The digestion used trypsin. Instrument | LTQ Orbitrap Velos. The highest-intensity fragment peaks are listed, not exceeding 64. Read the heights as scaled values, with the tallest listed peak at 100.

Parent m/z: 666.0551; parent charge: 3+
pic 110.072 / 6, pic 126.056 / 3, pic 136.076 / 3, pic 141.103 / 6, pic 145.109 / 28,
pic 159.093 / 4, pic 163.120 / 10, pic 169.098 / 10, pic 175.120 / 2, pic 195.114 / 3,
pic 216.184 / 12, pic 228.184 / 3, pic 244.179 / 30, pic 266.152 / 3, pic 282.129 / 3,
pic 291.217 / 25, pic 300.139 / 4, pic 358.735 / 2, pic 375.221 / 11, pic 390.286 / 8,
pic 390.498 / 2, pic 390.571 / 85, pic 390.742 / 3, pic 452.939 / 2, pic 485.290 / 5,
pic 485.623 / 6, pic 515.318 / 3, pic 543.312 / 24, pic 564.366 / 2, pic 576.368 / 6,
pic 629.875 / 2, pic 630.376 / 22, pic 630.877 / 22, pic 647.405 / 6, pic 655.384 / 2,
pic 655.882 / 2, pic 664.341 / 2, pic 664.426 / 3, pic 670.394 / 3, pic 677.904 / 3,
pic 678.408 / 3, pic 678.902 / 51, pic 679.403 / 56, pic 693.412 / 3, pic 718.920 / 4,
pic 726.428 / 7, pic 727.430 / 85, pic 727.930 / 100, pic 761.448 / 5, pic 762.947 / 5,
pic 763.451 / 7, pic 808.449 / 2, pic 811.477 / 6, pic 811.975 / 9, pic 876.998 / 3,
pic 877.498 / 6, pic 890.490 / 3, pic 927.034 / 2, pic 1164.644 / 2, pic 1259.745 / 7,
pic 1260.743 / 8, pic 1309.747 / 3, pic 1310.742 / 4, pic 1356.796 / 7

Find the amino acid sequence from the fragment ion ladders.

The neutral mass calculated from the precursor m/z 666.0551 and charge 3+ is 1995.143 Da.

y series from the C-terminal end, starting value H2O + H+ (19.018):
y1 291.217: +272.199 = K(+144.10)
y2 390.286: +99.069 = V
y3 576.368: +186.082 = W
y4 647.405: +71.037 = A
y5 761.448: +114.043 = N
y6 890.490: +129.042 = E
y8 1259.745: +369.255 = possibly K(+144.10) + P
y9 1356.796: +97.051 = P
Whole peptide (MH+) minus the last y ion: 639.35 = a gap that this step does not resolve

b series from the N-terminal end, starting value H+ (1.007):
b1 244.179: +243.172 = V with the terminal +144.10
b2 375.221: +131.042 = M
b4 543.312: +168.091 = possibly A + P

Across the two ladders, b 543.312 to the complement of y 1356.796: 97.05 = P

Sequence with mass gaps: [iTRAQ4plex]-VM[168.091]PP[369.255]ENAWVK[iTRAQ4plex].

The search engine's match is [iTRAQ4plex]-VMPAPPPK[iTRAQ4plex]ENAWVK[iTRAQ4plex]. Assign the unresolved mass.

PA accounts for the 168.091 gap (calc. 168.090).
PK[iTRAQ4plex] accounts for the 369.255 gap (calc. 369.250).
Calculated mass 1995.134 Da; observed 1995.143 Da.

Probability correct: 99%
Annotation:
internal-PA-28 141.103
whole tag 145.109
immonium W 159.093
internal-PA 169.098
internal-PP 195.114
a1 216.184
b1 244.179
internal-PAP 266.152
y1 291.217
internal-MPA 300.139
b2 375.221
y2 390.286
a4 515.318
b4 543.312
internal-PPPK[iTRAQ4plex] 564.366
y3 576.368
y8(2+) 630.376
y8(2+) M+1 630.877
y4 647.405
y9-17(2+) 670.394
y9(2+) 678.902
y9(2+) M+1 679.403
internal-PPPK[iTRAQ4plex]E 693.412
y10-17(2+) 718.920
y10(2+) 727.430
y10(2+) M+1 727.930
y5 761.448
y11(2+) 762.947
y11(2+) M+1 763.451
y12(2+) 811.477
y12(2+) M+1 811.975
y13(2+) 876.998
y6 890.490
y8 1259.745
y8 M+1 1260.743
y9 1356.796